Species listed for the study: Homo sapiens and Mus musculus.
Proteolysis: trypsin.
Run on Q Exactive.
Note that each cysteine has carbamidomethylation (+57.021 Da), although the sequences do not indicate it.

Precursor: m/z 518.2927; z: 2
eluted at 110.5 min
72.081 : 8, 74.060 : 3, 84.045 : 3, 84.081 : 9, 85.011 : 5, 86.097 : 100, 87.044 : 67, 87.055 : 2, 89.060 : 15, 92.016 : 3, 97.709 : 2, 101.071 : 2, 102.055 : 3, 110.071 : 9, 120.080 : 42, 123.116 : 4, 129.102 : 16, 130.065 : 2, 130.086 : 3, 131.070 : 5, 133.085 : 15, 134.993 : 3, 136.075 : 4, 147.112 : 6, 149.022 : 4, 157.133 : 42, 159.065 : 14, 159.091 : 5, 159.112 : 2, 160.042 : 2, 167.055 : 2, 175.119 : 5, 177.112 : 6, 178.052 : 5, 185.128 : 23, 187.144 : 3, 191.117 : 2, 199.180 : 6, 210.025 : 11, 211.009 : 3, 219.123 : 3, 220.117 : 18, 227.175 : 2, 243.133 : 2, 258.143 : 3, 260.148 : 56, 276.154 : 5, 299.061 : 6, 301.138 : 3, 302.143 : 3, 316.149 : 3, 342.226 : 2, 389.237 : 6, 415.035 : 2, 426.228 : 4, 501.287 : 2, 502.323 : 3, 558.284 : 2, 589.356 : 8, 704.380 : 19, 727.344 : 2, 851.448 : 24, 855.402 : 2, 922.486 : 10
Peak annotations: 86.097 -> imm L/I | 120.080 -> imm F | 157.133 -> a2 | 851.448 -> y7 | 185.128 -> b2 | 704.380 -> y6 | 129.102 -> y1-H2O | 922.486 -> y8 | 84.081 -> imm K-NH3 | 589.356 -> y5 | 199.180 -> int(LL-CO) | 389.237 -> y3 | 147.112 -> y1 | 276.154 -> y2 | 426.228 -> y7^2+ | 84.045 -> imm E-H2O | 258.143 -> y2-H2O | 102.055 -> imm E | 316.149 -> int(N[Deamidated]SL) | 130.086 -> y1-NH3 | 502.323 -> y4 | 227.175 -> int(LL) | 243.133 -> int(LE)
Proposed sequence: LAFN[Deamidated]SLLEK (confident)
Molecular formula: C48H78N10O15; Theoretical neutral mass: 1034.5648 Da; Mass error: +5.8 ppm; Matched intensity: 52%; Bond coverage: 8 of 8; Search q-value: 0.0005; Precursor neutral mass: 1034.571 Da